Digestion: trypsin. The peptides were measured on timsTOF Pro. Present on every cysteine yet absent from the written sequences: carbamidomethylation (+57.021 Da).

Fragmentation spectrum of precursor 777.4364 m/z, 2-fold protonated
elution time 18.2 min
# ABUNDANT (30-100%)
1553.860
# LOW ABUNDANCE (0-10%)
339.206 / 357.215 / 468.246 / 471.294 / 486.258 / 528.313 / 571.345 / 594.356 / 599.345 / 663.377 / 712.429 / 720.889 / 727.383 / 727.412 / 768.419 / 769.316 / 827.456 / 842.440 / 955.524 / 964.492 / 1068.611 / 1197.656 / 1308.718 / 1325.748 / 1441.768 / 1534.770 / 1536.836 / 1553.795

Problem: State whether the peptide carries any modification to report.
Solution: No, none to report.

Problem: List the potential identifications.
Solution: IDKELLDQAGPNLK - firm, 99%

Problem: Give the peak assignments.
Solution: p (1553.860) | y8 (842.440) | y12 (1325.748) | b5 (599.345) | b4 (486.258) | y5 (528.313) | y10 (1068.611) | y11 (1197.656) | y12++ (663.377) | b6 (712.429) | y7 (727.412) | b7 (827.456) | y13++ (720.889) | b3-H2O (339.206) | b4-H2O (468.246) | y4 (471.294) | a5 (571.345) | y12-NH3 (1308.718) | b3 (357.215)

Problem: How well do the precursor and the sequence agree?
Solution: Error +7.8 ppm vs. calculated m/z 777.4303.

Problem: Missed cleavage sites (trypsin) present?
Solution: 1 missed: after K3.

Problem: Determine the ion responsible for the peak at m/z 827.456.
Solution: Peak at m/z 827.456, assigned b7: the first 7 residues (IDKELLD), charge 1+.